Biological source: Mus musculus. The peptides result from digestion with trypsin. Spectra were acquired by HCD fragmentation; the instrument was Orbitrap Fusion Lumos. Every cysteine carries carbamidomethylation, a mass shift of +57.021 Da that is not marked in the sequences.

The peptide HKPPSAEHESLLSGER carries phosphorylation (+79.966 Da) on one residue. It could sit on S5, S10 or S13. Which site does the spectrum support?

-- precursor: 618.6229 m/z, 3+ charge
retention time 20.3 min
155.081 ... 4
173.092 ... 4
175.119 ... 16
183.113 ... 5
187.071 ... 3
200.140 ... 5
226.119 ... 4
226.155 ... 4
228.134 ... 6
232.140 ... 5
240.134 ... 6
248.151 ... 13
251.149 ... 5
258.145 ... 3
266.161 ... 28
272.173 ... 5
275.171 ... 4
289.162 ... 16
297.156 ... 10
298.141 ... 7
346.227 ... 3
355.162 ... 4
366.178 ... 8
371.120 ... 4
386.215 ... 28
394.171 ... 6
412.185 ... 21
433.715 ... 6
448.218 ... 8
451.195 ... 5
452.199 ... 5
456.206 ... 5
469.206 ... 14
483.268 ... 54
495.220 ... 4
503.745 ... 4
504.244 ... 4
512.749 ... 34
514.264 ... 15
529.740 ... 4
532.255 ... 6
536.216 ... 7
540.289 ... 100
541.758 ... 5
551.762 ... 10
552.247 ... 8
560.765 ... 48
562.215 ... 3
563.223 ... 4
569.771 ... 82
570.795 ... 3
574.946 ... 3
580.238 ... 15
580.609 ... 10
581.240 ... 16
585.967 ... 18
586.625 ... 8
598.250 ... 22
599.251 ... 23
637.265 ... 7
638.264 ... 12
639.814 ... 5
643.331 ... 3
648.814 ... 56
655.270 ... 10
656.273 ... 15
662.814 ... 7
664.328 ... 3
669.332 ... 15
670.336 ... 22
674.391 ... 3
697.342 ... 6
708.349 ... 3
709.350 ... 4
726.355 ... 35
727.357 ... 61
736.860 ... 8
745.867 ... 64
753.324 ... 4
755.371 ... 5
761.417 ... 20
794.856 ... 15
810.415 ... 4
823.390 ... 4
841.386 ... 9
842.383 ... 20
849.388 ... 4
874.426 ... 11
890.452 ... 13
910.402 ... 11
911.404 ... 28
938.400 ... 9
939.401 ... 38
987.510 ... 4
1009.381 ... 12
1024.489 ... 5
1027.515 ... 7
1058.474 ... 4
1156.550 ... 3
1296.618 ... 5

Answer: S5 (HKPPS(ph)AEHESLLSGER). On the basis of y9++ at 514.264, y7 at 761.417 and y8 at 890.452, the site that fits is S5, not S10. Evidence: y9++ at 514.264, y7 at 761.417 and y8 at 890.452. Fits S5. Does not fit S13.

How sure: 99%
Fragment assignments: 175.119 [y1], 240.134 [int. LSG-H2O], 248.151 [b2-H2O], 258.145 [int. LSG], 266.161 [b2], 433.715 [b8-H3PO4++], 448.218 [y4], 514.264 [y9++], 541.758 [b10-H3PO4++], 569.771 [y10-H2O++], 585.967 [parent-H3PO4+++], 648.814 [y12-H3PO4++], 674.391 [y6], 697.342 [y13-H3PO4++], 745.867 [y14-H3PO4++], 761.417 [y7], 794.856 [y14++], 890.452 [y8], 1027.515 [y9], 1156.550 [y10], 1296.618 [y12-H3PO4]